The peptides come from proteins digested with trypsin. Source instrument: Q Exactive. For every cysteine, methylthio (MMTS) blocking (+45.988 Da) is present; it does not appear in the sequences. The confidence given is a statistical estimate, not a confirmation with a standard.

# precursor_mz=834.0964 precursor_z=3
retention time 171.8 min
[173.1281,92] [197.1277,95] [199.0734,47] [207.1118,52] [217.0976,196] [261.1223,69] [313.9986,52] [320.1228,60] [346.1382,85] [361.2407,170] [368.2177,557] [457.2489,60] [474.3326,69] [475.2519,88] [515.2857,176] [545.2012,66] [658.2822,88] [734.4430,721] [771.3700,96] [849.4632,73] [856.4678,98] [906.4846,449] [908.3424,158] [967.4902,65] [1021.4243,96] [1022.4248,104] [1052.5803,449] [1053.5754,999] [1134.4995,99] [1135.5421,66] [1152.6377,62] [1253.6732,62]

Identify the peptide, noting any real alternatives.
1. FSEPSMNDLILTVFGDPYITLK, 99%

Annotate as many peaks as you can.
y3 361.24, y4 474.33, y6 734.44, y7 849.46, y8 906.48, y9 1053.58, y10 1152.64, y11 1253.67, b8 908.34, b9 1021.42, b10 1134.50, b2-H2O 217.10, b3-H2O 346.14, a2 207.11, int. PY 261.12, int. FGD 320.12, int. PYIT 475.25, int. PSMND 545.20, int. PSMNDL 658.28, b9 isotope 1022.42

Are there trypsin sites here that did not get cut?
No missed cleavages.